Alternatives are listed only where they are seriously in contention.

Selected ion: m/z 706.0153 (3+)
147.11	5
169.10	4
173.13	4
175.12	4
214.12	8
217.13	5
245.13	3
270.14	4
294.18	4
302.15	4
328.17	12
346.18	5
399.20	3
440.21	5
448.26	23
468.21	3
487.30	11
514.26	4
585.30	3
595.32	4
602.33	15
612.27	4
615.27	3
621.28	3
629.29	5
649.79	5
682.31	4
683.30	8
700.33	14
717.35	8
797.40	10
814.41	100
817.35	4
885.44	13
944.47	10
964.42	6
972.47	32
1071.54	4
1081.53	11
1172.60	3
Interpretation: VNTDAQAPFTVSAPDDVNVR
Reliability: confident, 99%
Not ruled out: -
Mods: none
Monoisotopic mass: 2115.0233 Da
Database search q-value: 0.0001
Taxon: Nitrososphaera viennensis
Peaks accounted for: 169.10 internal-AP; 175.12 y1+; 214.12 b2+; 217.13 internal-PF-CO; 245.13 internal-PF; 328.17 internal-PFT-H2O; 346.18 internal-PFT; 487.30 y4+; 585.30 y5-NH3+; 602.33 y5+; 612.27 b6-NH3+; 629.29 b6+; 682.31 b7-H2O+; 683.30 b7-NH3+; 700.33 b7+; 717.35 y6+; 814.41 y7+; 885.44 y8+; 972.47 y9+; 1071.54 y10+; 1172.60 y11+

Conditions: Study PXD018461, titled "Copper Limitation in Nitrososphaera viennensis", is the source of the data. Sampled organism(s): Nitrososphaera viennensis EN76. Conditions of this sample: strain: EN76; material: cells; treatment: copper limitation (TETA chelator); time: 13 days; extract: TRIzol protein extract. The digestion used trypsin. Instrument of acquisition: Q Exactive Plus. Fragment m/z values are singly charged equivalents where a charge could be assigned, and as recorded otherwise.